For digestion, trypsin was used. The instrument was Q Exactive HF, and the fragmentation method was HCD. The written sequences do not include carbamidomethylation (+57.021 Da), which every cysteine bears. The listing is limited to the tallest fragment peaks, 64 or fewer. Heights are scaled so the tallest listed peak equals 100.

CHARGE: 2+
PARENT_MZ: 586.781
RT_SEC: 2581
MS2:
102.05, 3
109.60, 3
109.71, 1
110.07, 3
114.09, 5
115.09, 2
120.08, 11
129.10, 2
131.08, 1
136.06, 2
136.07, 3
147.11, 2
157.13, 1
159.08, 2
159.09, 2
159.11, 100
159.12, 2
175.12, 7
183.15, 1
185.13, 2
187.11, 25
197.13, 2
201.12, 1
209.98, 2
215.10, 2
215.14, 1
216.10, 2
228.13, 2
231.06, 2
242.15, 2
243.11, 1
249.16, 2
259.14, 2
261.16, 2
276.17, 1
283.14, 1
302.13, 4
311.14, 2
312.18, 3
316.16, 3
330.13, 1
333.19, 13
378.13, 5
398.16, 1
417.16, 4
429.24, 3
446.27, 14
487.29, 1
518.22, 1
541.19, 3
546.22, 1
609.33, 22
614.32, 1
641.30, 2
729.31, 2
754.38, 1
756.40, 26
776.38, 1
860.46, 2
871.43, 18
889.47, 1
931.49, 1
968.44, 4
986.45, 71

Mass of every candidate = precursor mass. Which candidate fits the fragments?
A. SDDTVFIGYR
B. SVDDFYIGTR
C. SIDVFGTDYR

B, peptide SVDDFYIGTR.

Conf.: confident
Annotation: immonium F = 120.08, internal GT-CO = 131.08, immonium Y = 136.07, internal GT = 159.08, a2 = 159.11, y1 = 175.12, b2 = 187.11, internal VD = 215.10, internal DD = 231.06, y2-NH3 = 259.14, y2 = 276.17, internal FY-CO = 283.14, b3 = 302.13, internal FY = 311.14, y3-NH3 = 316.16, internal VDD = 330.13, y3 = 333.19, internal DDF = 378.13, b4 = 417.16, y4-NH3 = 429.24, y4 = 446.27, internal DDFY = 541.19, b5-H2O = 546.22, y5 = 609.33, y6 = 756.40, y7 = 871.43, y8-H2O = 968.44, y8 = 986.45